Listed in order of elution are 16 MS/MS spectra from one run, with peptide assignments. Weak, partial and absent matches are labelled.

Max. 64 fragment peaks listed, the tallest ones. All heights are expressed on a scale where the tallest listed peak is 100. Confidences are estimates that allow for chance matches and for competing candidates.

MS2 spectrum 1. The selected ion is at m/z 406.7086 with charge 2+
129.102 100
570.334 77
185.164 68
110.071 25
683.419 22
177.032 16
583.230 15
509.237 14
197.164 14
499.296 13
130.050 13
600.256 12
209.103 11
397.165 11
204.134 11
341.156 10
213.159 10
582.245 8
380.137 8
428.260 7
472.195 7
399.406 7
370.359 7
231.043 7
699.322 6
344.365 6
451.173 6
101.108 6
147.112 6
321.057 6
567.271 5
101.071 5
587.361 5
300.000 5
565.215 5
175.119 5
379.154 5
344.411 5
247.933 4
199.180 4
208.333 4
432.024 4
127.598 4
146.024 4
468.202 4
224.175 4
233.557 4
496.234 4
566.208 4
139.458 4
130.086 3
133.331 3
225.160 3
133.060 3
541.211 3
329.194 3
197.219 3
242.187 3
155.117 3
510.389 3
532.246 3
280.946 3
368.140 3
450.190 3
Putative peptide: IVQMHAN (confidence 0.85)
Monoisotopic mass: 811.4011 Da | Bonds covered: 5 of 6 | From protein: Elongation factor G (fusA, P0A6N0)
Interpreted peaks:
m/z 101.07: imm. Q
m/z 110.07: imm. H
m/z 133.06: y1
m/z 185.16: a2
m/z 213.16: b2
m/z 341.16: y3
m/z 397.17: internal-QMH
m/z 468.20: internal-QMHA
m/z 472.20: y4
m/z 496.23: internal-VQMH
m/z 583.23: y5-NH3
m/z 600.26: y5
m/z 699.32: y6

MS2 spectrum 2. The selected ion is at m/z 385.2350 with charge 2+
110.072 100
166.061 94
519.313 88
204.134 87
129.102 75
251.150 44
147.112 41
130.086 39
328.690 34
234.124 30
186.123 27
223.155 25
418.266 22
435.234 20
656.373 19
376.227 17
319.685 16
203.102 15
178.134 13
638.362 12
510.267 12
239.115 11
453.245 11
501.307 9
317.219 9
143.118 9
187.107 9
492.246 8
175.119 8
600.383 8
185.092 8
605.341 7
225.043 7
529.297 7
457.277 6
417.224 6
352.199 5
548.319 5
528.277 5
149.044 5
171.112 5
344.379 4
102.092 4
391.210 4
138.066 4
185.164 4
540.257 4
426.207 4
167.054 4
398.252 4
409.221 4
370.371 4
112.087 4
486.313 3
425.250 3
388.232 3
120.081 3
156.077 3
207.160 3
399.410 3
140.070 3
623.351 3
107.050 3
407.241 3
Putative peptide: IHTTIGK (confidence 0.90)
Monoisotopic mass: 768.4494 Da | Bonds covered: 6 of 6 | From protein: Large ribosomal subunit protein uL1 (rplA, P0A7L2)
Interpreted peaks:
m/z 110.07: imm. H
m/z 129.10: y1-H2O
m/z 130.09: y1-NH3
m/z 143.12: internal-IG-CO
m/z 147.11: y1
m/z 171.11: internal-IG
m/z 185.09: internal-TT-H2O
m/z 186.12: y2-H2O
m/z 187.11: y2-NH3
m/z 203.10: internal-TT
m/z 204.13: y2
m/z 223.16: a2
m/z 239.12: internal-HT
m/z 251.15: b2
m/z 317.22: y3
m/z 319.69: y6-H2O++
m/z 328.69: y6++
m/z 352.20: b3
m/z 376.23: prec-H2O++
m/z 418.27: y4
m/z 425.25: a4
m/z 435.23: b4-H2O
m/z 453.25: b4
m/z 501.31: y5-H2O
m/z 519.31: y5
m/z 548.32: b5-H2O
m/z 605.34: b6-H2O
m/z 623.35: b6
m/z 638.36: y6-H2O
m/z 656.37: y6

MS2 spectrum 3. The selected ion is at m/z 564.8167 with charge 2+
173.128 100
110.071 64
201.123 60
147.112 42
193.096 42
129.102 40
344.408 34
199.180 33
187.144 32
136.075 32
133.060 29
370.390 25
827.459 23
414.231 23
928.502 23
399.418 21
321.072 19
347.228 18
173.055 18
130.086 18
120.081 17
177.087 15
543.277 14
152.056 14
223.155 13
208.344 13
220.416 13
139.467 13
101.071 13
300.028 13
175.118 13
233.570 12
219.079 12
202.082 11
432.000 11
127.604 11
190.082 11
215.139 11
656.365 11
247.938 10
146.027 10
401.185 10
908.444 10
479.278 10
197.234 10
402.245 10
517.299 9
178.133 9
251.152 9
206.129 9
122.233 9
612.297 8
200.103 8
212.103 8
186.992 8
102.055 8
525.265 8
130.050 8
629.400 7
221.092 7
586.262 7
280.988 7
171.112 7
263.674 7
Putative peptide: TVTPNVAEAVK (confidence 0.65)
Interpreted peaks:
m/z 102.06: imm. E
m/z 129.10: y1-H2O
m/z 130.09: y1-NH3
m/z 147.11: y1
m/z 173.13: a2
m/z 201.12: b2
m/z 414.23: y8++
m/z 517.30: y5
m/z 827.46: y8
m/z 928.50: y9

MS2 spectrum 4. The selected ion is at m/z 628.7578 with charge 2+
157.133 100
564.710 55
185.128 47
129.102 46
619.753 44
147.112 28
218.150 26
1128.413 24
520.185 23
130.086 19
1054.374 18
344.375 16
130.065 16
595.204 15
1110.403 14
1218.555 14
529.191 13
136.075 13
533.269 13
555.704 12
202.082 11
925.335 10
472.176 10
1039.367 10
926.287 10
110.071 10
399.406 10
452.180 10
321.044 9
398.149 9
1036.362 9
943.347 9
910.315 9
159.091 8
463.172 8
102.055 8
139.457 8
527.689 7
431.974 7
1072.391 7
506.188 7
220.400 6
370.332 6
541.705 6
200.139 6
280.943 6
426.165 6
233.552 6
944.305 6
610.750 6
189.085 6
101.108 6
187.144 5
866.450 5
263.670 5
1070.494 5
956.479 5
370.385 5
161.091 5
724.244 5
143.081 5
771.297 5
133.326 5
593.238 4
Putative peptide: ALEGDAEWEAK + a calcium ion in place of two protons (+37.947 Da) (site open) (confidence 0.90)
From protein: Elongation factor Tu (tufA, P0A6N3)
Interpreted peaks:
m/z 101.11: imm. K
m/z 102.06: imm. E
m/z 129.10: y1-H2O
m/z 130.09: y1-NH3
m/z 147.11: y1
m/z 157.13: a2
m/z 159.09: imm. W
m/z 185.13: b2
m/z 200.14: y2-H2O
m/z 218.15: y2
m/z 463.17: y8-H2O++
m/z 472.18: y8++
m/z 527.69: y9-H2O++
m/z 533.27: y4
m/z 593.24: y10++
m/z 595.20: b6
m/z 619.75: prec-H2O++
m/z 724.24: b7
m/z 910.32: b8
m/z 925.34: y8-H2O
m/z 943.35: y8
m/z 1039.37: b9
m/z 1054.37: y9-H2O
m/z 1072.39: y9
m/z 1110.40: b10

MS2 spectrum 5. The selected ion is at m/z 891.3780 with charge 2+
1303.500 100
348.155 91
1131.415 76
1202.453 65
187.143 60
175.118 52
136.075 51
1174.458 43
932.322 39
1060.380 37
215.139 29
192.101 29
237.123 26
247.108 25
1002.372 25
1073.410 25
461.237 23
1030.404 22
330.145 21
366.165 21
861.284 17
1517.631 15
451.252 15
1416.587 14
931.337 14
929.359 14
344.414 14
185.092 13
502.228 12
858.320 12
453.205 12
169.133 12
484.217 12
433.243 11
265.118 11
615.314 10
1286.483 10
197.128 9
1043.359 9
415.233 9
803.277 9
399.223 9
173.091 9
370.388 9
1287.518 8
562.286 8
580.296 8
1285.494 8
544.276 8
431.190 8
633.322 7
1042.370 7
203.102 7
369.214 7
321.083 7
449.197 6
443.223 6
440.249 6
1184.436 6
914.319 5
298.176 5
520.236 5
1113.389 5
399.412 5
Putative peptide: YTTITAAQAC[Glutathione]YDR (confidence 0.90)
Monoisotopic mass: 1780.7396 Da | Bonds covered: 10 of 12 | From protein: DNA polymerase (2, P03680)
Interpreted peaks:
m/z 136.08: imm. Y
m/z 173.09: internal-TA
m/z 175.12: y1
m/z 185.09: internal-TT-H2O
m/z 187.14: internal-TI-CO
m/z 197.13: internal-TI-H2O
m/z 203.10: internal-TT
m/z 215.14: internal-TI
m/z 237.12: a2
m/z 247.11: b2-H2O
m/z 265.12: b2
m/z 348.16: b3-H2O
m/z 366.17: b3
m/z 453.21: y3
m/z 461.24: b4-H2O
m/z 562.29: b5-H2O
m/z 580.30: b5
m/z 633.32: b6-H2O
m/z 861.28: y4
m/z 914.32: y5-H2O
m/z 932.32: y5
m/z 1042.37: y6-H2O
m/z 1043.36: y6-NH3
m/z 1060.38: y6
m/z 1131.42: y7
m/z 1184.44: y8-H2O
m/z 1202.45: y8
m/z 1285.49: y9-H2O
m/z 1286.48: y9-NH3
m/z 1303.50: y9
m/z 1416.59: y10
m/z 1517.63: y11

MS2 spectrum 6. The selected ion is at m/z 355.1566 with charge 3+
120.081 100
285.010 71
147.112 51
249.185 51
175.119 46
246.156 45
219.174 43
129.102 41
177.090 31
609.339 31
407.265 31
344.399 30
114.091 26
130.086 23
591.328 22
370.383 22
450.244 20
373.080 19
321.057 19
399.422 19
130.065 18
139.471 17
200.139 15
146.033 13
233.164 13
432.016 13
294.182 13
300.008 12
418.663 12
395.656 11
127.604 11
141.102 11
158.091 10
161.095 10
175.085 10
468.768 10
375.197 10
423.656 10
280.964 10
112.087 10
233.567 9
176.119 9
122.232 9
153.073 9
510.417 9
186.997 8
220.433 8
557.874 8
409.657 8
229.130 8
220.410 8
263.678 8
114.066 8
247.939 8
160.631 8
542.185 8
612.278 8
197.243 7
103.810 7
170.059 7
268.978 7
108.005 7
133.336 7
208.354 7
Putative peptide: NIEFFEAR with a calcium ion in place of two protons (+37.947 Da); the site is not settled (confidence 0.90)
From protein: Large ribosomal subunit protein bL9 (rplI, P0A7R3)
Interpreted peaks:
m/z 112.09: imm. R-NH3
m/z 120.08: imm. F
m/z 158.09: y1-NH3
m/z 175.12: y1
m/z 200.14: a2
m/z 229.13: y2-NH3
m/z 246.16: y2
m/z 375.20: y3
m/z 409.66: y6-H2O++
m/z 418.66: y6++
m/z 542.19: b4

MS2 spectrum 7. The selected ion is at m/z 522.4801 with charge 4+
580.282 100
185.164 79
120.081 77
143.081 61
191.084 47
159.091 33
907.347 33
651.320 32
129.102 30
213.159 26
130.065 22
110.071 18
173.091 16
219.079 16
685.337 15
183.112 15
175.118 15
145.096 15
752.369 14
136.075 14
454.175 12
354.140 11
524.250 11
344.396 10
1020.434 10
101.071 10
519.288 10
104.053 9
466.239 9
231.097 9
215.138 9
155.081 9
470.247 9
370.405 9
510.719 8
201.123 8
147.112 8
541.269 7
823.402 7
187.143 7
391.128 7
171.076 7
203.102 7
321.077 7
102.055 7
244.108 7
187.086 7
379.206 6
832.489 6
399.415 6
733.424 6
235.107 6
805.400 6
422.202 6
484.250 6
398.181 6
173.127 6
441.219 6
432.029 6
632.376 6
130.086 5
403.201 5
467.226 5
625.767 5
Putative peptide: VLSMGDFSTELC[Cysteinyl]GGTHASR (confidence 0.40)
Interpreted peaks:
m/z 102.06: imm. E
m/z 104.05: imm. M
m/z 110.07: imm. H
m/z 120.08: imm. F
m/z 175.12: y1
m/z 185.16: a2
m/z 213.16: b2
m/z 391.13: internal-SMGD
m/z 454.18: y8++
m/z 470.25: y4
m/z 510.72: y9++
m/z 625.77: y11++
m/z 685.34: y7
m/z 907.35: y8
m/z 1020.43: y9

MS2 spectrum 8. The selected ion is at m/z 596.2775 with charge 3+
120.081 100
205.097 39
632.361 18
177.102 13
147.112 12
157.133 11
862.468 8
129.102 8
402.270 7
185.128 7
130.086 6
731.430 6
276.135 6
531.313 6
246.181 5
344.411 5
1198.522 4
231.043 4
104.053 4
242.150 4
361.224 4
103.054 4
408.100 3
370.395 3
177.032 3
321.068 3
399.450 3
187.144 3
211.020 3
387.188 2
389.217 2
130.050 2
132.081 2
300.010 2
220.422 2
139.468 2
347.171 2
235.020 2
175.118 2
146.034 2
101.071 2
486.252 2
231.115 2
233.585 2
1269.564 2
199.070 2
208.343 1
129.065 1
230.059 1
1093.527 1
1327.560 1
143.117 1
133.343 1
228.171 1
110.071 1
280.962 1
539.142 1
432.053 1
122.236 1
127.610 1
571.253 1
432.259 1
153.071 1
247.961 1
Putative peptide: FGAIAGC[Glutathione]MVTEGVVK (confidence 0.90)
Monoisotopic mass: 1785.8100 Da | Bonds covered: 11 of 14 | From protein: Translation initiation factor IF-2 (infB, P0A706)
Interpreted peaks:
m/z 101.07: internal-GA-CO
m/z 104.05: imm. M
m/z 120.08: imm. F
m/z 129.07: internal-GA
m/z 129.10: y1-H2O
m/z 130.09: y1-NH3
m/z 147.11: y1
m/z 157.13: internal-AI-CO
m/z 177.10: a2
m/z 185.13: internal-AI
m/z 205.10: b2
m/z 228.17: y2-H2O
m/z 231.12: internal-MV
m/z 242.15: internal-GAI
m/z 246.18: y2
m/z 276.14: b3
m/z 361.22: a4
m/z 387.19: internal-VTEG
m/z 389.22: b4
m/z 402.27: y4
m/z 531.31: y5
m/z 632.36: y6
m/z 731.43: y7
m/z 862.47: y8
m/z 1327.56: y10

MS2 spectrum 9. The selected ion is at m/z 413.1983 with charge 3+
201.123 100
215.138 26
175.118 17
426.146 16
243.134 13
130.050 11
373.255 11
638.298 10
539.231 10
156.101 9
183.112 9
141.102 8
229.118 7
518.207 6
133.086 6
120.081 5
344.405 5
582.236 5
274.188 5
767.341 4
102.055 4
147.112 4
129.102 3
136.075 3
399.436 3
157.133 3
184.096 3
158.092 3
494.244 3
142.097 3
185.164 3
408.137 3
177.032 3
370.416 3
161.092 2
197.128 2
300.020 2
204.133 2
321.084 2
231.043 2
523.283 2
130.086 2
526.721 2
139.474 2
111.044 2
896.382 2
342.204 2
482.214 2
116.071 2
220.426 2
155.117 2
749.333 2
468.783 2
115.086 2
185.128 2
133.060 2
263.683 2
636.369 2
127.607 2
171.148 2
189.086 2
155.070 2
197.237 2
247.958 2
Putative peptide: DILEVIC[Glutathione]K (confidence 0.40)
Interpreted peaks:
m/z 102.06: imm. E
m/z 129.10: y1-H2O
m/z 130.09: y1-NH3
m/z 147.11: y1
m/z 201.12: a2
m/z 229.12: b2
m/z 342.20: b3
m/z 749.33: y4-H2O
m/z 767.34: y4
m/z 896.38: y5

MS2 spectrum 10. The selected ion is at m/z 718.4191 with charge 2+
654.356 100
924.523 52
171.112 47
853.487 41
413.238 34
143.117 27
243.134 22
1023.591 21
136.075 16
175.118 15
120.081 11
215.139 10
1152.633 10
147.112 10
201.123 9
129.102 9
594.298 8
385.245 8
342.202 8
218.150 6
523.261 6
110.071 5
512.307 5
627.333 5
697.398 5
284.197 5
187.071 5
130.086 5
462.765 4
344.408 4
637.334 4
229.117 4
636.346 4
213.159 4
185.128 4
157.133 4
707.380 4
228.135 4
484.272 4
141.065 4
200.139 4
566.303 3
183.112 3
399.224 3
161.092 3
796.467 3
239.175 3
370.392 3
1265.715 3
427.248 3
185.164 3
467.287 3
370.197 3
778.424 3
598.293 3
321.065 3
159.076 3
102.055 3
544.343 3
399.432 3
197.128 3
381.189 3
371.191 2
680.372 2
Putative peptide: AVLEVAGVH[Oxidation]NVLAK (confidence 0.90)
Monoisotopic mass: 1434.8195 Da | Bonds covered: 10 of 13 | From protein: Small ribosomal subunit protein uS5 (rpsE, P0A7W3)
Interpreted peaks:
m/z 102.06: imm. E
m/z 110.07: imm. H
m/z 129.10: y1-H2O
m/z 130.09: y1-NH3
m/z 143.12: a2
m/z 147.11: y1
m/z 157.13: internal-LA-CO
m/z 171.11: b2
m/z 185.13: internal-LA
m/z 185.16: internal-VL-CO
m/z 200.14: y2-H2O
m/z 201.12: y2-NH3
m/z 213.16: internal-VL
m/z 215.14: internal-LE-CO
m/z 218.15: y2
m/z 228.14: internal-VAG
m/z 229.12: internal-EV
m/z 243.13: internal-LE
m/z 284.20: b3
m/z 342.20: internal-VLE
m/z 381.19: internal-AGVH[Oxidation]
m/z 385.25: a4
m/z 413.24: b4
m/z 427.25: y8++
m/z 462.77: y9++
m/z 512.31: b5
m/z 544.34: y5
m/z 680.37: y6-NH3
m/z 697.40: y6
m/z 796.47: y7
m/z 853.49: y8
m/z 924.52: y9
m/z 1023.59: y10
m/z 1152.63: y11
m/z 1265.72: y12

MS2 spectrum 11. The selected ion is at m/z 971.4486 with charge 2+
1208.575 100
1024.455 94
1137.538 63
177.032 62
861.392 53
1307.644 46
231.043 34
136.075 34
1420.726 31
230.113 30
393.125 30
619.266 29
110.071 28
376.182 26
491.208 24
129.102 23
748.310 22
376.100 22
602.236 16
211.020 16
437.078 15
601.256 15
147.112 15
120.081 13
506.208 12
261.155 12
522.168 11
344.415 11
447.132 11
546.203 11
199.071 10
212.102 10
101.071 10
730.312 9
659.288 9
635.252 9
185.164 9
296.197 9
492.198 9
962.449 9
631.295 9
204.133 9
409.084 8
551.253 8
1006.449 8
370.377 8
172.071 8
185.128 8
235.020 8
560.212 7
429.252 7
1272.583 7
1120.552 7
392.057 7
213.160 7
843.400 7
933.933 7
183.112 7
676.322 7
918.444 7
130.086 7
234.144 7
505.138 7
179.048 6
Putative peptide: IC[Glutathione]IVALYLEQDDGGK (confidence 0.90)
Monoisotopic mass: 1940.8860 Da | Bonds covered: 13 of 14 | From protein: CDP-diacylglycerol--serine O-phosphatidyltransferase PssA (pssA, P23830)
Interpreted peaks:
m/z 101.07: imm. Q
m/z 129.10: y1-H2O
m/z 130.09: y1-NH3
m/z 136.08: imm. Y
m/z 147.11: y1
m/z 185.13: internal-AL
m/z 185.16: internal-IV-CO
m/z 204.13: y2
m/z 213.16: internal-IV
m/z 261.16: y3
m/z 376.18: y4
m/z 491.21: y5
m/z 522.17: b2
m/z 601.26: y6-H2O
m/z 602.24: y6-NH3
m/z 619.27: y6
m/z 635.25: b3
m/z 748.31: y7
m/z 861.39: y8
m/z 918.44: b6
m/z 962.45: prec-H2O++
m/z 1006.45: y9-H2O
m/z 1024.46: y9
m/z 1137.54: y10
m/z 1208.58: y11
m/z 1307.64: y12
m/z 1420.73: y13

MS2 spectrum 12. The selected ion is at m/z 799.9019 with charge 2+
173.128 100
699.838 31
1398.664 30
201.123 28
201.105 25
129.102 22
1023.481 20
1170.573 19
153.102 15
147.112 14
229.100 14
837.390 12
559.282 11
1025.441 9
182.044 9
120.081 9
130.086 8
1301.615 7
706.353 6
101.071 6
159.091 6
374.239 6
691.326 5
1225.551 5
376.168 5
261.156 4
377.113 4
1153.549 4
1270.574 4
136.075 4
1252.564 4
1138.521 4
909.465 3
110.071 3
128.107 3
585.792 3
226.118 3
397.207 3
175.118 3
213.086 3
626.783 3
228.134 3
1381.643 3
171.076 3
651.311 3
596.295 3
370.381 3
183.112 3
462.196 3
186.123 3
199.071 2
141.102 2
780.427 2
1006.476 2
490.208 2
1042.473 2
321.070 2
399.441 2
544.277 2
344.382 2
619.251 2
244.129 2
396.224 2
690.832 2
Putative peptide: TVPMFNEALAELNK and a sodium ion in place of a proton (+21.982 Da), position not fixed by the fragments (confidence 0.90)
From protein: Small ribosomal subunit protein uS2 (rpsB, P0A7V2)
Interpreted peaks:
m/z 120.08: imm. F
m/z 129.10: y1-H2O
m/z 130.09: y1-NH3
m/z 147.11: y1
m/z 173.13: a2
m/z 183.11: b2-H2O
m/z 201.11: internal-PM-CO
m/z 201.12: b2
m/z 228.13: internal-LN
m/z 229.10: internal-PM
m/z 244.13: y2-NH3
m/z 261.16: y2
m/z 374.24: y3
m/z 376.17: internal-PMF
m/z 462.20: internal-FNEA
m/z 490.21: internal-PMFN
m/z 585.79: y10++
m/z 596.30: y5
m/z 619.25: internal-PMFNE
m/z 651.31: y11++
m/z 690.83: y12-H2O++
m/z 691.33: y12-NH3++
m/z 699.84: y12++
m/z 780.43: y7
m/z 909.47: y8
m/z 1006.48: y9-NH3
m/z 1153.55: y10-NH3
m/z 1170.57: y10
m/z 1225.55: b11
m/z 1301.62: y11
m/z 1381.64: y12-NH3
m/z 1398.66: y12

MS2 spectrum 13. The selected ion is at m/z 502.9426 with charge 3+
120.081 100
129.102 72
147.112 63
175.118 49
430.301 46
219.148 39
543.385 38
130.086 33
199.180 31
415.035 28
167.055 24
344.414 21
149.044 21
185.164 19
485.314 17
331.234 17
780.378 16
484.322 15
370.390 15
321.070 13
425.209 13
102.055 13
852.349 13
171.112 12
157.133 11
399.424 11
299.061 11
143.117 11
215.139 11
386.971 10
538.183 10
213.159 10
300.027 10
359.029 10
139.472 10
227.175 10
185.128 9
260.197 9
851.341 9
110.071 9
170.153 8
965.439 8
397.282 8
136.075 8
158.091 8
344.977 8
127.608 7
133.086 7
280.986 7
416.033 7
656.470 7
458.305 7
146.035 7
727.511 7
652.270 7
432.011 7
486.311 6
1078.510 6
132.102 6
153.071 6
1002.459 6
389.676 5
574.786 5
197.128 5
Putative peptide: LKENLEALLVALK + an iron(III) ion in place of three protons (+52.911 Da) (site open) (confidence 0.90)
From protein: Large ribosomal subunit protein uL1 (rplA, P0A7L2)
Interpreted peaks:
m/z 102.06: imm. E
m/z 129.10: y1-H2O
m/z 130.09: y1-NH3
m/z 147.11: y1
m/z 260.20: y2
m/z 331.23: y3
m/z 397.28: internal-ALLV
m/z 430.30: y4
m/z 485.31: y9++
m/z 538.18: b4
m/z 543.39: y5
m/z 656.47: y6
m/z 727.51: y7
m/z 851.34: b7

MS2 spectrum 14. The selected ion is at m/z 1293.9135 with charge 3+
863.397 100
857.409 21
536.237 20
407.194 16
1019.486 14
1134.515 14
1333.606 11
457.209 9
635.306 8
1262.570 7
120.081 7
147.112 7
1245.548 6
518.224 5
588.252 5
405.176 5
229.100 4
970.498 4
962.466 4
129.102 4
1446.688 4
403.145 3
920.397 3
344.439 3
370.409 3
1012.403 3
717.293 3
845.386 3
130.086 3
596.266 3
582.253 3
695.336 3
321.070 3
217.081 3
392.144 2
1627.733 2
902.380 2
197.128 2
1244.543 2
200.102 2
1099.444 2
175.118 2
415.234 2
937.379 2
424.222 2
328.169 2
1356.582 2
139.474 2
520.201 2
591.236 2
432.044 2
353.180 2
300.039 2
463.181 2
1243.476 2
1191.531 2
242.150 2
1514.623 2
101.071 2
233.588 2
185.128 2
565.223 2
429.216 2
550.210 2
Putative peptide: ITEC[Glutathione]LFSGSLSALSEADFEQLAQDGVPMVEMEK (confidence 0.80)
Interpreted peaks:
m/z 101.07: imm. Q
m/z 120.08: imm. F
m/z 129.10: y1-H2O
m/z 130.09: y1-NH3
m/z 147.11: y1
m/z 185.13: internal-AL
m/z 197.13: b2-H2O
m/z 200.10: internal-AQ
m/z 217.08: internal-SE
m/z 229.10: internal-PM
m/z 242.15: internal-QL
m/z 328.17: internal-VPM
m/z 392.14: internal-DFE
m/z 403.15: internal-SEAD
m/z 405.18: internal-FEQ
m/z 407.19: y3
m/z 457.21: internal-PMVE
m/z 463.18: internal-EADF
m/z 518.22: y4-H2O
m/z 520.20: internal-DFEQ
m/z 536.24: y4
m/z 588.25: internal-PMVEM
m/z 635.31: y5
m/z 717.29: internal-PMVEME
m/z 845.39: y7-H2O
m/z 863.40: y7
m/z 962.47: y8
m/z 1012.40: b6
m/z 1019.49: y9
m/z 1099.44: b7
m/z 1134.52: y10
m/z 1243.48: b9
m/z 1244.54: y11-H2O
m/z 1245.55: y11-NH3
m/z 1262.57: y11
m/z 1333.61: y12
m/z 1356.58: b10
m/z 1446.69: y13
m/z 1627.73: b13

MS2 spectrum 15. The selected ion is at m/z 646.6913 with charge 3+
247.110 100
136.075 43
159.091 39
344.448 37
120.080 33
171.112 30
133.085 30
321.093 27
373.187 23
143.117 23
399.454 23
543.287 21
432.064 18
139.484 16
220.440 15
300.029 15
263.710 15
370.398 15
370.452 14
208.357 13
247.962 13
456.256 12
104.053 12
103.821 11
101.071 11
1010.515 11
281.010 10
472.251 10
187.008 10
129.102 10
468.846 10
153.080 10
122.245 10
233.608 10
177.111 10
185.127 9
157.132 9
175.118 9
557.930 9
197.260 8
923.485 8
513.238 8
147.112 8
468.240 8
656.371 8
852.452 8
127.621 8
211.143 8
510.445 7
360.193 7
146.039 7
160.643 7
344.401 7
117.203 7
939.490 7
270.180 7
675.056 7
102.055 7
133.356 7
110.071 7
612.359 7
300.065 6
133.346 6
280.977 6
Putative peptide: GIVWPDAIAPFQVAILPM (confidence 0.85)
Monoisotopic mass: 1937.0485 Da | Bonds covered: 7 of 17 | From protein: Proline--tRNA ligase (proS, Q8X8W2)
Interpreted peaks:
m/z 101.07: imm. Q
m/z 104.05: imm. M
m/z 120.08: imm. F
m/z 143.12: a2
m/z 159.09: imm. W
m/z 171.11: b2
m/z 247.11: y2
m/z 270.18: b3
m/z 360.19: y3
m/z 373.19: internal-PFQ
m/z 456.26: b4
m/z 468.24: internal-PDAIA
m/z 472.25: internal-PFQV
m/z 543.29: internal-PFQVA
m/z 656.37: internal-PFQVAI
m/z 852.45: b8
m/z 923.49: b9

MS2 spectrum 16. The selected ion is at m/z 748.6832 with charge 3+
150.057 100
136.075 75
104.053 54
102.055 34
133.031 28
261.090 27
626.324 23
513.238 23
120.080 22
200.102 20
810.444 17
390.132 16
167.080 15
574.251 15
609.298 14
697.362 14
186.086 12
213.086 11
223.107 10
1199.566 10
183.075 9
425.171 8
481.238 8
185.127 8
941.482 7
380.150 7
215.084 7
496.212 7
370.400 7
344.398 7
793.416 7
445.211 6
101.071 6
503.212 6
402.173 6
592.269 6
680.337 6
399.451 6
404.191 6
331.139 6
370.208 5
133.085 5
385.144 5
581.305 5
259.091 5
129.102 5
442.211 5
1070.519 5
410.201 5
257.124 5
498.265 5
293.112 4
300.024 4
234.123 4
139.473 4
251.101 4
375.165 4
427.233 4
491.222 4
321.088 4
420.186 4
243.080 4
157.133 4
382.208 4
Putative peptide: AQQNAIALMEEIAANFSYEM (confidence 0.99)
Monoisotopic mass: 2243.0239 Da | Bonds covered: 9 of 19 | From protein: Glycerol-3-phosphate acyltransferase (plsB, P58130)
Interpreted peaks:
m/z 101.07: imm. Q
m/z 102.06: imm. E
m/z 104.05: imm. M
m/z 120.08: imm. F
m/z 136.08: imm. Y
m/z 150.06: y1
m/z 157.13: internal-AI-CO
m/z 183.08: b2-NH3
m/z 185.13: internal-AI
m/z 186.09: internal-NA
m/z 200.10: b2
m/z 223.11: internal-SY-CO
m/z 251.10: internal-SY
m/z 257.12: internal-QQ
m/z 259.09: internal-EE
m/z 261.09: y2-H2O
m/z 293.11: internal-YE
m/z 370.21: internal-NAIA
m/z 390.13: internal-MEE
m/z 404.19: internal-AANF
m/z 420.19: internal-ANFS
m/z 425.17: b4-NH3
m/z 445.21: internal-ALME
m/z 496.21: b5-NH3
m/z 503.21: internal-LMEE
m/z 513.24: b5
m/z 609.30: b6-NH3
m/z 626.32: b6
m/z 680.34: b7-NH3
m/z 697.36: b7
m/z 793.42: b8-NH3
m/z 810.44: b8
m/z 941.48: b9
m/z 1070.52: b10
m/z 1199.57: b11

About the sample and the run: A multicistronic plasmid carrying several genes relevant to a synthetic cell, forming a partial minimal genome, was expressed in the recombinant PURE cell-free system. The sample: material: cell-free expression reaction (PURE system); time: 16 h at 37 °C; extract: tryptic digest. enzyme=trypsin. Tandem mass spectra were obtained on Q Exactive.